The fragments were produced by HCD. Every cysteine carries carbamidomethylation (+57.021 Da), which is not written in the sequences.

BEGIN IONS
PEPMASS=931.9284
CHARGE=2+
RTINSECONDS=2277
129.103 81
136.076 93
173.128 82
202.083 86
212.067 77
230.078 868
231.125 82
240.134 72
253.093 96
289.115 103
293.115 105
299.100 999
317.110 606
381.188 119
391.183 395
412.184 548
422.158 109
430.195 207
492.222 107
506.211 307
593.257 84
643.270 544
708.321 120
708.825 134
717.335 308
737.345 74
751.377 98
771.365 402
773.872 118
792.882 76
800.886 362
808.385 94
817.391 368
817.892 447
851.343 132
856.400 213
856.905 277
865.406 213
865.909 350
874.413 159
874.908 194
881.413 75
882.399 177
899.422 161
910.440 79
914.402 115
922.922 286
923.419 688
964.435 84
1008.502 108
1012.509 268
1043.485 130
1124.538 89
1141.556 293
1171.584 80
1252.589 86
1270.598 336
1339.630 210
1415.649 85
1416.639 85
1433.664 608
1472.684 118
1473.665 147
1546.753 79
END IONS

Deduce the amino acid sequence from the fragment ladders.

Neutral mass 1861.842 Da (precursor m/z 931.9284, 2+).

y series, read from the C-terminus, starting from water plus a proton (19.018):
y 391.183: +372.165 = a mass that would fit W + W
y 506.211: +115.028 = D
y 643.270: +137.059 = H
y 771.365: +128.095 = K
y 899.422: +128.057 = Q
y 1012.509: +113.087 = L/I
y 1141.556: +129.047 = E
y 1270.598: +129.042 = E
y 1433.664: +163.066 = Y
y 1546.753: +113.089 = L/I
Delta (MH+ - last y): 316.10 = an unresolved gap

For the b series, read from the N-terminus and start from a proton (1.007):
b2 230.078: +229.071 = a gap, perhaps D + N
b3 317.110: +87.032 = S
b4 430.195: +113.085 = L/I
b5 593.257: +163.062 = Y
b7 851.343: +258.086 = a mass that would fit E + E
b8 964.435: +113.092 = L/I
b 1472.684: +508.249 = an unresolved gap
Final b -> MH+ less water: 372.15 = a mass that would fit W + W

Result: [229.071 Da]SLYEELQKHD[372.165 Da], incomplete where a mass is shown. Mass does not tell L from I, so L stands for either.

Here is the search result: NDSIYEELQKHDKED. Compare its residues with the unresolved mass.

Gap 229.071 -> ND (229.070)
Gap 372.165 -> KED (372.164)
Calculated mass 1861.833 Da; observed 1861.842 Da.

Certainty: high, 99%
Ions assigned: 136.076 = immonium Y, 202.083 = a2, 212.067 = b2-H2O, 230.078 = b2, 253.093 = internal HD, 289.115 = a3, 293.115 = internal YE, 299.100 = b3-H2O, 317.110 = b3, 381.188 = internal KHD, 391.183 = y3, 412.184 = b4-H2O, 422.158 = internal YEE, 430.195 = b4, 506.211 = y4, 593.257 = b5, 643.270 = y5, 708.321 = y11-H2O(2+), 708.825 = y11-NH3(2+), 717.335 = y11(2+), 771.365 = y6, 773.872 = y12(2+), 800.886 = b13(2+), 808.385 = y13-H2O(2+), 817.391 = y13(2+), 817.892 = y13(2+) iso1, 851.343 = b7, 856.400 = b14-H2O(2+), 856.905 = b14-NH3(2+), 865.406 = b14(2+), 865.909 = y14-H2O(2+), 874.908 = y14(2+), 881.413 = y7-H2O, 882.399 = y7-NH3, 899.422 = y7, 922.922 = parent-H2O(2+), 923.419 = parent-NH3(2+), 964.435 = b8, 1012.509 = y8, 1124.538 = y9-NH3, 1141.556 = y9, 1252.589 = y10-H2O, 1270.598 = y10, 1339.630 = b11-H2O, 1415.649 = y11-H2O, 1416.639 = y11-NH3, 1433.664 = y11, 1472.684 = b12, 1546.753 = y12